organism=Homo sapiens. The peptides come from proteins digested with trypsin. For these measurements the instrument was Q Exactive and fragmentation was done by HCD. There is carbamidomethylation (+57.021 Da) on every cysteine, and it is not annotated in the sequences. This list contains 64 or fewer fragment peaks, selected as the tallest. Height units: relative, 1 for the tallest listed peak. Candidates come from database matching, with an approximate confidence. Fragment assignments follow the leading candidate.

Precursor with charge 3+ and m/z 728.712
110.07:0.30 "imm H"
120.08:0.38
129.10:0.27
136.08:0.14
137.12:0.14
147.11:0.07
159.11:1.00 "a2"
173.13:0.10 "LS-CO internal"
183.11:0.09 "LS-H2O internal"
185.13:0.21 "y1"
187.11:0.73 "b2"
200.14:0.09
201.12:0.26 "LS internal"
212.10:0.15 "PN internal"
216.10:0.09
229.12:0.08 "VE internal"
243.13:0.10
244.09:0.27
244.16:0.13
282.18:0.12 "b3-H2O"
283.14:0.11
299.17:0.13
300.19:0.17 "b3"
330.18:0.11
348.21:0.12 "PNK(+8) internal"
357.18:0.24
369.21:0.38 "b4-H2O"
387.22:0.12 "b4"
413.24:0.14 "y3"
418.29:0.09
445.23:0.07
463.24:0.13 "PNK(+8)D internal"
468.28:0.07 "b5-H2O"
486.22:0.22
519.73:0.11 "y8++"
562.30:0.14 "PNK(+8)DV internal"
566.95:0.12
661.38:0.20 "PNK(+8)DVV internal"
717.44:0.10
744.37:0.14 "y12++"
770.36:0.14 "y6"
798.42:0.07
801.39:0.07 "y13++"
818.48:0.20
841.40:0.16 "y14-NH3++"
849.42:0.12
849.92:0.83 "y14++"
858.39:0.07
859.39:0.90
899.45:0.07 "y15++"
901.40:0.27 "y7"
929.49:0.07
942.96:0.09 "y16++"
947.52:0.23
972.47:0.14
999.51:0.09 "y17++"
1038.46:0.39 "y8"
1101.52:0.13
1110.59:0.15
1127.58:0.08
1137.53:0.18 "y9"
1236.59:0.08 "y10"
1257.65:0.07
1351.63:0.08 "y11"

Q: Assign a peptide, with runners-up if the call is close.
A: SVLSVPNK(+8)DVVHMQNDVER(+10) - high

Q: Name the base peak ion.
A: The peak at m/z 159.11 belongs to a2, i.e. the first 2 residues (SV), charge 1+, minus CO.

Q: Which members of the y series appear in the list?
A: y1, y3, y6, y7, y8, y9, y10, y11, y12, y13, y14, y15, y16 and y17.

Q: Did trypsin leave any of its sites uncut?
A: No.

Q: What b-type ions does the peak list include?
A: b2, b3 and b4.